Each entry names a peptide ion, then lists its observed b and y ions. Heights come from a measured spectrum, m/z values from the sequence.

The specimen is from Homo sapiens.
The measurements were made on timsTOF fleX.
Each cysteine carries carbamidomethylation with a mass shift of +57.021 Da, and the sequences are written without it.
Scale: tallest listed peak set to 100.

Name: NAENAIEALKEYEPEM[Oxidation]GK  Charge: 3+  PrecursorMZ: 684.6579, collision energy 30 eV
315.130;43 b3, 351.170;44 y3, 500.210;8 b5, 563.758;44 y9++, 577.265;8 y5, 592.301;49 b11++, 655.818;38 y11++, 706.308;30 y6, 720.340;55 y12++, 738.354;45 b13++
776.882;62 y13++, 812.400;12 y14++, 813.374;62 b8, 869.371;49 y7, 869.422;67 y15++, 933.943;100 y16++, 969.462;32 y17++, 998.414;40 y8, 1126.509;25 y9

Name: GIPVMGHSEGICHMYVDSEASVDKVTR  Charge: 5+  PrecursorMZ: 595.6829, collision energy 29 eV
454.718;85 b9++, 503.330;43 y4, 546.288;76 y10++, 618.357;75 y5, 653.336;99 y12++, 717.425;59 y6, 734.868;100 y13++, 804.457;42 y7, 875.495;47 y8, 908.429;59 b9
1091.569;25 y10

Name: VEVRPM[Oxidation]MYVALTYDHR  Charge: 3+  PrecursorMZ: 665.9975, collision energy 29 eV
312.178;48 y2, 438.222;53 y7++, 484.288;17 b4, 487.756;38 y8++, 511.744;61 b8++, 561.278;100 b9++, 590.268;43 y4, 691.316;34 y5, 703.862;39 b12++, 728.376;13 b6
804.400;34 y6, 859.416;26 b7, 875.437;56 y7, 884.437;39 y14++, 1022.480;34 b8, 1121.548;44 b9

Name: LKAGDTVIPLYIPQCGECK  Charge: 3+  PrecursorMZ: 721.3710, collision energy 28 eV
307.143;17 y2, 399.740;28 b8++, 436.186;17 y3, 439.678;32 y7++, 448.266;17 b9++, 485.272;11 b5, 493.208;20 y4, 496.220;29 y8++, 504.808;13 b10++, 577.752;27 y9++
586.320;17 b6, 586.340;22 b11++, 642.882;28 b12++, 653.238;23 y5, 682.820;28 y11++, 685.388;9 b7, 691.408;18 b13++, 739.363;17 y12++, 781.297;18 y6, 798.472;48 b8
878.349;100 y7, 928.485;18 b17++, 991.434;19 y8, 1008.500;22 b18++, 1008.609;7 b10, 1154.497;8 y9, 1171.672;15 b11, 1267.581;18 y10, 1284.756;11 b12, 1364.634;3 y11

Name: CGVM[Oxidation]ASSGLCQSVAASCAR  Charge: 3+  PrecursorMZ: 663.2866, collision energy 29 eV
464.163;58 b4, 493.219;35 y4, 555.245;87 y10++, 564.256;100 y5, 622.232;39 b6, 635.293;49 y6, 734.361;18 y7, 766.286;22 b8, 821.393;82 y8, 879.370;59 b9
949.452;35 y9, 1039.401;50 b10, 1109.483;45 y10

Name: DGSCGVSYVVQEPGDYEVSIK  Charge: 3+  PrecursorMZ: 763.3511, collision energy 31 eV
420.118;56 b4, 504.256;100 y9++, 575.340;47 y5, 576.208;41 b6, 632.806;68 y11++, 663.240;59 b7, 738.403;30 y6, 826.304;67 b8, 853.430;45 y7, 925.372;39 b9
1007.504;30 y9, 1024.440;95 b10, 1152.499;46 b11, 1264.606;45 y11

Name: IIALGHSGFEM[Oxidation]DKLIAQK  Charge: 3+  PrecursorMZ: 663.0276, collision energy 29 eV
459.293;81 y4, 572.377;35 y5, 605.377;53 b6, 691.853;100 y12++, 692.409;62 b7, 708.353;57 b13++, 764.895;8 b14++, 788.893;44 y14++, 815.499;27 y7, 845.435;66 y15++
880.954;70 y16++, 937.496;75 y17++

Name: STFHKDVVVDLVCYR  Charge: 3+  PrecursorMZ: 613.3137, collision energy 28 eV
338.182;23 y2, 355.686;28 y5++, 408.206;26 b7++, 457.740;33 b8++, 462.734;15 y7++, 473.214;17 b4, 498.213;34 y3, 507.274;35 b9++, 564.788;100 b10++, 597.281;9 y4
601.309;31 b5, 621.330;42 b11++, 683.363;30 y11++, 710.365;21 y5, 716.336;33 b6, 750.879;57 b13++, 751.893;38 y12++, 815.405;22 b7, 825.392;29 y6, 825.427;31 y13++
914.473;25 b8, 924.461;32 y7, 1013.541;26 b9, 1023.529;18 y8, 1128.568;10 b10

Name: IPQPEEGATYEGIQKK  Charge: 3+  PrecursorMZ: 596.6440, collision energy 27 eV
403.266;60 y3, 565.298;12 b5, 573.372;87 y5, 612.317;69 y11++, 676.838;80 y12++, 694.341;58 b6, 702.414;94 y6, 725.365;100 y13++, 789.394;43 y14++, 822.399;58 b8
837.920;59 y15++, 865.478;30 y7, 923.447;35 b9, 966.525;49 y8, 1086.510;29 b10, 1094.584;55 y10

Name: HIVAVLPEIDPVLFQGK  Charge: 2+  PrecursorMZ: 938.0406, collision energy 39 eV
251.150;39 b2, 350.219;21 b3, 421.256;58 b4, 479.261;53 y4, 520.324;100 b5, 592.345;46 y5, 633.408;65 b6, 691.414;33 y6, 730.461;7 b7, 788.466;48 y7
903.493;33 y8, 972.588;9 b9, 1016.578;40 y9, 1087.615;32 b10, 1242.673;22 y11, 1355.757;30 y12, 1396.820;8 b13, 1454.825;30 y13

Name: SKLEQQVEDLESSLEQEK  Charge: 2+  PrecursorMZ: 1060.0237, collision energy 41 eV
714.378;58 b6, 733.373;37 y6, 820.405;50 y7, 942.489;100 b8, 1057.516;67 b9, 1062.531;99 y9, 1299.643;13 b11, 1405.669;59 y12, 1473.707;37 b13

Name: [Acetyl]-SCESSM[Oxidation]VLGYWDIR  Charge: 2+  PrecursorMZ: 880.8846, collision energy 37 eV
288.203;89 y2, 419.123;100 b3, 506.155;70 b4, 589.309;65 y4, 740.223;67 b6, 752.373;73 y5, 809.394;45 y6, 839.291;44 b7, 922.478;58 y7, 952.375;94 b8
1009.396;86 b9, 1021.547;33 y8, 1168.582;58 y9

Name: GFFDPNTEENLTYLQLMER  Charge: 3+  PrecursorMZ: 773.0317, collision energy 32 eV
548.286;72 y4, 676.345;54 y5, 789.429;10 y6, 877.425;58 y14++, 908.378;34 b8, 925.951;100 y15++, 952.492;56 y7, 983.465;71 y16++, 1037.421;63 b9, 1056.999;69 y17++
1151.464;16 b10, 1528.659;20 b13

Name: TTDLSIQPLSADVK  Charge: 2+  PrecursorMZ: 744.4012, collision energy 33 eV
318.130;48 b3, 431.214;36 b4, 432.245;37 y4, 518.246;48 b5, 519.277;21 y5, 631.330;21 b6, 729.414;100 y7, 759.388;18 b7, 857.473;44 y8, 970.557;30 y9
1057.589;43 y10, 1170.673;23 y11